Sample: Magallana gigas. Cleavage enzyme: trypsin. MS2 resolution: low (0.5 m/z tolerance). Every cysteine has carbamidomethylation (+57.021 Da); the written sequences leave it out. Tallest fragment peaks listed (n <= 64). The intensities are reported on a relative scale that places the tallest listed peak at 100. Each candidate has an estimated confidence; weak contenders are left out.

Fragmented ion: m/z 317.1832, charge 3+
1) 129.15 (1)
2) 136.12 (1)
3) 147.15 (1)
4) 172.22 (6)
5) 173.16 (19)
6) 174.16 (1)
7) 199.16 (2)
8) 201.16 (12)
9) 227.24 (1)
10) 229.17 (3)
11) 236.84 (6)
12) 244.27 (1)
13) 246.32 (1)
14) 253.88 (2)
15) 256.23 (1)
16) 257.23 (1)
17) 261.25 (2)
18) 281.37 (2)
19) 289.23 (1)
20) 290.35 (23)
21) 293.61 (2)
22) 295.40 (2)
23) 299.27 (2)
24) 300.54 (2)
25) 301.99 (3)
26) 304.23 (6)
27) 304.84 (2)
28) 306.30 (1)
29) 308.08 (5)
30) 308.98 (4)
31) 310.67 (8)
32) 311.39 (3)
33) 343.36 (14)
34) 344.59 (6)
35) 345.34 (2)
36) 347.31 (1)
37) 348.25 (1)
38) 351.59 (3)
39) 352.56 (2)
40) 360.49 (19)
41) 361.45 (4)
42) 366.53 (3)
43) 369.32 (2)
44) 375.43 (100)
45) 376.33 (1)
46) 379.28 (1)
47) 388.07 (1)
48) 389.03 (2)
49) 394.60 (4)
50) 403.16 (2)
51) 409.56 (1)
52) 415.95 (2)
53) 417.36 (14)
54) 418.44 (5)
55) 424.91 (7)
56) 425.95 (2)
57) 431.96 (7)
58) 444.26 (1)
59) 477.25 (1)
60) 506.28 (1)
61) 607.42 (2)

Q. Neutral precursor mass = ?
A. Computed: 948.528 Da. Method: (m/z − 1.00728) × 3.

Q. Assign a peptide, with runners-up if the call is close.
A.
1) SLDKYPVK (0.98)

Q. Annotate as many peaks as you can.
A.
y3+: 343.36
y4++: 253.88
y6++: 375.43
y7++: 431.96
b2+: 201.16
b5++: 304.23
y2-NH3+: 229.17
a2+: 173.16

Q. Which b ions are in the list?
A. b2 and b5.

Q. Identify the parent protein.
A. fumarate hydratase (CGI_10019072, K1QCF5), residues 400 to 407 (shared; other genes: 3).

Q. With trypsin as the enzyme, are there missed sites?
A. 1 left uncut: after K4.

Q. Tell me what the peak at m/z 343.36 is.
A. m/z 343.36 corresponds to y3+, i.e. the last 3 residues (PVK), charge 1+.